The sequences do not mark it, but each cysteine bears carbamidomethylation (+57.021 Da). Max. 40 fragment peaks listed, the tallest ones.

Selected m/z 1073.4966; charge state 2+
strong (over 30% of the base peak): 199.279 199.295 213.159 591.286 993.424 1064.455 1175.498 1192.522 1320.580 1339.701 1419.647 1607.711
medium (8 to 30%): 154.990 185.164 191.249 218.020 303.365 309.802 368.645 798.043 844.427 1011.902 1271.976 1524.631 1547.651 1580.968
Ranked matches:
1) IVYYGMVQQATGEDWETR [90%]
Formula: C95H140N24O31S
Share of listed intensity explained: 57%
Cleavages seen: 8 of 17
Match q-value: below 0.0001
Neutral mass: 2144.979 Da
Stretches of unproven order: I1-V2, G5-M6, T11-D14, W15-R18
Annotated peaks:
ion	m/z
a2	185.16
b2	213.16
y4	591.29
y8	993.42
y9	1064.46
y10-NH3	1175.50
y10	1192.52
y11	1320.58
y12	1419.65
y14	1607.71

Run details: Material from Schistosoma mansoni was analysed. Conditions of this sample: material: esophageal fragment of adult worm; time: adult, 45 days after mouse infection. The enzyme used for digestion was trypsin. These spectra were measured on Q Exactive HF.